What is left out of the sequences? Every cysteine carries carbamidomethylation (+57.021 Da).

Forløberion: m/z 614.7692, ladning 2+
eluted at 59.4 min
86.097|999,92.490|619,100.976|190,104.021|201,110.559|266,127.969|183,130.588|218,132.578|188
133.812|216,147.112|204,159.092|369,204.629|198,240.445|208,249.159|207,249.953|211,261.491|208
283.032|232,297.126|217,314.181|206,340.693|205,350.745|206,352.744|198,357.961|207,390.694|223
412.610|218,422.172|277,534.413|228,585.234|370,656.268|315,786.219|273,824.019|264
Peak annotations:
- 147.112: y1
- 422.172: y3
- 585.234: y4
- 656.268: y5
- 86.097: immonium L/I
- 159.092: immonium W
Candidate sequences:
1) LSDWAAYCDK (fairly confident, 90%)
Formula: C54H77N13O18S
Precursor mass error: +0.7 ppm
Intensity explained: 30%
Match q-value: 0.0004
Protein match: Aldehyde dehydrogenase 16 family, member A1 (aldh16a1, A0A671X9Q7)
Taxon: Sparus aurata
Residues whose order the peaks leave open: L1-A5, C8-D9

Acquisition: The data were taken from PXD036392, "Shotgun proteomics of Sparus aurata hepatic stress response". The sample under study is from Sparus aurata. Sample conditions: material: liver; trial: hypoxia; time: 48 h. The protease here was trypsin. Mass spectrometer: Q Exactive.